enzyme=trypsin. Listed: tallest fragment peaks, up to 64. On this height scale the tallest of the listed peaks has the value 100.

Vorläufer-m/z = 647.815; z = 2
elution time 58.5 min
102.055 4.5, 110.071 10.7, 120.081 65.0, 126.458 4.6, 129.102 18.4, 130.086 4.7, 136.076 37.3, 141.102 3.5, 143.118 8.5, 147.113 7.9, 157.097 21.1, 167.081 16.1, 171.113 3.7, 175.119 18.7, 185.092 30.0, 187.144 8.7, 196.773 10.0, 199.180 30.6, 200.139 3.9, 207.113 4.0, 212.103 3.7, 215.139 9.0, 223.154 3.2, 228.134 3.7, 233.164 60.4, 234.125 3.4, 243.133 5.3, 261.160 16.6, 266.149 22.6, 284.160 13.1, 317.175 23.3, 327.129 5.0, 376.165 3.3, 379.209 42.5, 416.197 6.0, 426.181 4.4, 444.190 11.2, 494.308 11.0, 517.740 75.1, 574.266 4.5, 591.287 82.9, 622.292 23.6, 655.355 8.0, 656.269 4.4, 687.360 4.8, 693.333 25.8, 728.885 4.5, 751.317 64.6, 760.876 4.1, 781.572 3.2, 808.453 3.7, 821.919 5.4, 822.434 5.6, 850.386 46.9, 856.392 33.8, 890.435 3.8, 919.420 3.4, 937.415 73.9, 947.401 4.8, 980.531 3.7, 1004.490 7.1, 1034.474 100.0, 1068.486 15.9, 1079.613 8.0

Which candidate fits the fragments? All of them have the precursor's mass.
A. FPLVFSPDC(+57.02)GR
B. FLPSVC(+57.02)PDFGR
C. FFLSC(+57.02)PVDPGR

FLPSVC(+57.02)PDFGR, candidate B.

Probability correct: 0.99
Marked peaks: 1034.474 is y(9), 591.287 is y(5), 517.740 is y(9)++, 937.415 is y(8), 120.081 is Imm-F, 751.317 is y(6), 233.164 is a(2), 850.386 is y(7), 379.209 is y(3), 185.092 is int(PS), 266.149 is int(PSV-H2O), 157.097 is int(PS-CO), 175.119 is y(1), 261.160 is b(2), 167.081 is int(PS-H2O), 284.160 is int(PSV), 444.190 is int(PSVC(+57.02)), 574.266 is y(5)-NH3, 656.269 is int(PSVC(+57.02)PD), 919.420 is y(8)-H2O, 376.165 is y(6)++